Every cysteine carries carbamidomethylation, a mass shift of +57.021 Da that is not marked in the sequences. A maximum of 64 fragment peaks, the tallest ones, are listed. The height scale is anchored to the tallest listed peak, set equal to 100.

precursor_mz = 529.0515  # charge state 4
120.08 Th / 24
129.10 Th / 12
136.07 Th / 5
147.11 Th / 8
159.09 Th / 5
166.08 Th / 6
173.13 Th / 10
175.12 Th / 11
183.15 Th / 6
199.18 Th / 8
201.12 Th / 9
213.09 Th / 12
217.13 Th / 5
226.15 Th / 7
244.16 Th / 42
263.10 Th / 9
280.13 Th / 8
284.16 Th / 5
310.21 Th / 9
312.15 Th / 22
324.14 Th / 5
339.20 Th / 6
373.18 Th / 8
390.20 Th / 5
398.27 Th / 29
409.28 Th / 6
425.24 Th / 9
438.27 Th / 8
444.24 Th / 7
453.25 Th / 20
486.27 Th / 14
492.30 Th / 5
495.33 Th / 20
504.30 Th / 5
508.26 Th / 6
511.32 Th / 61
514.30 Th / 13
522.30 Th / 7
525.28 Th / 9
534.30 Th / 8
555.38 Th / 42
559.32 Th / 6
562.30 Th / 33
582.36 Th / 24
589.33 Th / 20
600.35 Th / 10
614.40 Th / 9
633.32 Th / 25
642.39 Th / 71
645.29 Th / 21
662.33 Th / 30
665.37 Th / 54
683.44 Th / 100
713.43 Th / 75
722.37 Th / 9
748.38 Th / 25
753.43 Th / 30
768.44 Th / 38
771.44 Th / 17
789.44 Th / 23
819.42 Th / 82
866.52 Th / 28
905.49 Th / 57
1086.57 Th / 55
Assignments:
y1 +K: 147.11
y2 +P: 244.16
y5 +PGL: 511.32
y6 +A: 582.36
y7 +W: 768.44
y8 +H: 905.49
y8^2: 453.25
y10^2 +VI: 559.32
y12^2 +PD: 665.37
b4: 398.27
b5 +P: 495.33
b6 +F: 642.39
b7 +A: 713.43
y1-18: 129.10
y2-18: 226.15
a6: 614.40
int PDV: 312.15
int APGL: 339.20
int GPFA: 373.18
int PDVI: 425.24
int PDVIH: 562.30
int PDVIHW: 748.38
F immonium: 120.08
W immonium: 159.09
Call: KVIGPFAAPDVIHWAPGLPK, near certain
Modifications: none; Calculated monoisotopic mass: 2112.1884 Da; Share of listed intensity explained: 49%; Source protein: Acetyl-coenzyme A synthetase (PPAR00522_LOCUS11893, A0A6U0VSC6); Stretches of unproven order: K1-G4, P9-D10, V11-I12, P16-L18

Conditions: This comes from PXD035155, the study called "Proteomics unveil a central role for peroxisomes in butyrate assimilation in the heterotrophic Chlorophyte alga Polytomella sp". Species of origin: Polytomella sp. SAG 198.80. Sample details: strain: SAG 198.80; material: cells; medium: HAP medium with acetate (1 gC/L); time: exponential growth phase. Digestion: trypsin. MS instrument: Q Exactive HF.